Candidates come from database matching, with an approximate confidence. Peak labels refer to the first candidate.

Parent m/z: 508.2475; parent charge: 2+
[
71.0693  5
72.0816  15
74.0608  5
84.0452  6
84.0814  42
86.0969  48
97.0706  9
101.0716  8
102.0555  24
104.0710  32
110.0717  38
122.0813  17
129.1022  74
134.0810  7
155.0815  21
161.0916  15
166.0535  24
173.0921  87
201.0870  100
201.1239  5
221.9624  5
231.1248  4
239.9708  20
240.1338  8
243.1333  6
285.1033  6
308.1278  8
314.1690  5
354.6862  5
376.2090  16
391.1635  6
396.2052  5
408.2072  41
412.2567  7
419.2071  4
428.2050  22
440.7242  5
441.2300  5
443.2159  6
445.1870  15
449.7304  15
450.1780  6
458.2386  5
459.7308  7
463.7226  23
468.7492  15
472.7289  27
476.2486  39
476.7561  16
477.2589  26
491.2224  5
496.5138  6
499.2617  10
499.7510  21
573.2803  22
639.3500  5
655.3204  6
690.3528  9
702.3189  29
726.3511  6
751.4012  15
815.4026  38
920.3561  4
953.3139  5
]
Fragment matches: {"161.0916": "y2 +AA", "308.1278": "y3 +M(ox)", "445.1870": "y4 +H", "573.2803": "y5 +K", "702.3189": "y6 +E", "815.4026": "y7 +L", "408.2072": "y7++", "472.7289": "y8++ +E", "201.0870": "b2 +AE", "314.1690": "b3 +L", "443.2159": "b4 +E", "354.6862": "b6++ +KH", "428.2050": "b7++ +M(ox)", "463.7226": "b8++ +A", "376.2090": "y7-CH4SO++", "690.3528": "b6-H2O", "173.0921": "a2", "476.2486": "precursor-CH4SO++", "243.1333": "EL internal", "285.1033": "HM(ox) internal", "84.0452": "imm(E-H2O)", "84.0814": "imm(K-NH3)", "86.0969": "imm(L/I)", "102.0555": "imm(E)", "110.0717": "imm(H)"}
Suggested sequence: AELEKHM(ox)AA
P(correct): 99%
Molecular formula: C42H70N12O15S
Intensity explained: 59%
Source protein: Ribosome-binding protein 1 (RRBP1, Q9P2E9)
Organism: Homo sapiens
Observed mass: 1014.480 Da
Order not fixed by the main ion series: none

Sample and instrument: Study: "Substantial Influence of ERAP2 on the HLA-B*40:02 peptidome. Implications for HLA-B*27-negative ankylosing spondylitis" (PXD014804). The sample is from Homo sapiens. Experimental condition: strain: HMy2.C1R transfected with HLA-B*40:02; material: B lymphoblastoid cells; extract: HLA class I-bound peptides (W6/32 immunoaffinity, acid elution). The analysis was done without digesting the sample with a protease. For these measurements the instrument was Q Exactive and fragmentation was done by HCD.